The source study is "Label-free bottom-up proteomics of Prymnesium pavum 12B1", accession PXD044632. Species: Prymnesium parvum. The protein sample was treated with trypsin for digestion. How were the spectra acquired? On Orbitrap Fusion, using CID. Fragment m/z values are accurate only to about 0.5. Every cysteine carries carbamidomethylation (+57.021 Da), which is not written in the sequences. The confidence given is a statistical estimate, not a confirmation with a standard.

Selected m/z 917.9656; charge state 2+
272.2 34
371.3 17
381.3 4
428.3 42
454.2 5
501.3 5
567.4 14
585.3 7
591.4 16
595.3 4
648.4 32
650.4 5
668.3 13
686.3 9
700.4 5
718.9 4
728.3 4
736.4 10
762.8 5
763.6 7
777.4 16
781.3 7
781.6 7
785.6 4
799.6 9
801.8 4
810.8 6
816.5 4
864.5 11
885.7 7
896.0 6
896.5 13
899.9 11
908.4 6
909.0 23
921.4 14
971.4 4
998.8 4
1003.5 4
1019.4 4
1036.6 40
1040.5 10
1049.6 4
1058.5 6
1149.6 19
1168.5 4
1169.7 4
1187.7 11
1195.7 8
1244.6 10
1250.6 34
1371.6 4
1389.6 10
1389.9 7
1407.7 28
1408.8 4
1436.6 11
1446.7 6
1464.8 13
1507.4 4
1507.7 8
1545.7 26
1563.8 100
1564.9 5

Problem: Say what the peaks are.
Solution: 272.2 y2 | 371.3 y3 | 428.3 y4 | 591.4 y5 | 648.4 y6 | 777.4 y7 | 864.5 y8 | 921.4 y9 | 1036.6 y10 | 1149.6 y11 | 1250.6 y12 | 1436.6 y13 | 718.9 y13^2+ | 1507.7 y14 | 585.3 b5 | 686.3 b6 | 799.6 b7 | 971.4 b9 | 1058.5 b10 | 1187.7 b11 | 1244.6 b12 | 1407.7 b13 | 1464.8 b14 | 1563.8 b15 | 1019.4 y10-17 | 381.3 b4-18 | 567.4 b5-18 | 668.3 b6-18 | 781.6 b7-18 | 896.5 b8-18 | 1040.5 b10-18 | 1169.7 b11-18 | 1446.7 b14-18 | 1545.7 b15-18 | 909.0 p-18^2+ | 1408.8 b13 isotope | 1564.9 b15 isotope

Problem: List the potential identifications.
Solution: {"TIIAWTLDGSEGYGVPR": "99%"}

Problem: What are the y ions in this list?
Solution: y2, y3, y4, y5, y6, y7, y8, y9, y10, y11, y12, y13 and y14.

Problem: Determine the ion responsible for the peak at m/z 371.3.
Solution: What appears at m/z 371.3 is y3, namely the last 3 residues (VPR), charge 1+.